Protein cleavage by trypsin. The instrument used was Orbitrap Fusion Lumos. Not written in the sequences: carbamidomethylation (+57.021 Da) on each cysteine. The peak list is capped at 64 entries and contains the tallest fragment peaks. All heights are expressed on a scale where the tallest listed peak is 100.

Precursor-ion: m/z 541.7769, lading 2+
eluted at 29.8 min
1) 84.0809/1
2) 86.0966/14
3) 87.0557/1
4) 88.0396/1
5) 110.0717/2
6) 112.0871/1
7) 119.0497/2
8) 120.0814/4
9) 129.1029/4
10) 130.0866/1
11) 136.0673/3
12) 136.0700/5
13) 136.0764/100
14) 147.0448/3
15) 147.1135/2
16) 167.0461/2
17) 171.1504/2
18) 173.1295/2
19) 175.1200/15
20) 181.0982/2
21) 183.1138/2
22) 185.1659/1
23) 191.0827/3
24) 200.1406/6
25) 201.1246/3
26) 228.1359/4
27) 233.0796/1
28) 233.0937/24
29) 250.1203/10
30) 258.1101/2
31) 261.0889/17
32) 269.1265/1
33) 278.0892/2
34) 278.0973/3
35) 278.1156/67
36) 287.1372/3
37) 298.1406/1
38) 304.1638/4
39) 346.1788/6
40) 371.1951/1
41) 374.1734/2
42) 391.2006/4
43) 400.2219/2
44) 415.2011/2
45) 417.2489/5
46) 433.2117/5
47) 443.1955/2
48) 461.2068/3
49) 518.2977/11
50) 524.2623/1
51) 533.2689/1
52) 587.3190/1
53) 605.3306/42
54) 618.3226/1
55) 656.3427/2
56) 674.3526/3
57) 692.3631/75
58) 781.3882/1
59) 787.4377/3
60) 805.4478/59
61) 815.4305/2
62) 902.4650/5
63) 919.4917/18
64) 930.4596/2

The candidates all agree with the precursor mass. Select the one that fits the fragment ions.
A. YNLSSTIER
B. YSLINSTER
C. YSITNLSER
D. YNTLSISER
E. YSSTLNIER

Candidate A. Ion types: b and y; matched: 10 for A, 3 for B, 6 for C, 7 for D and 4 for E.

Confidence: 0.99
Annotation: 175.12 = y1; 304.16 = y2; 417.25 = y3; 518.30 = y4; 605.33 = y5; 692.36 = y6; 805.45 = y7; 919.49 = y8; 278.12 = b2; 391.20 = b3; 287.14 = y2-17; 400.22 = y3-17; 587.32 = y5-18; 674.35 = y6-18; 787.44 = y7-18; 902.47 = y8-17; 261.09 = b2-17; 374.17 = b3-17; 461.21 = b4-17; 250.12 = a2; 533.27 = precursor-17(2+); 173.13 = int(LS-28); 183.11 = int(LS-18); 200.14 = int(NL-28); 201.12 = int(LS); 228.14 = int(NL); 86.10 = Imm-L/I; 87.06 = Imm-N; 112.09 = Imm-R-17; 136.08 = Imm-Y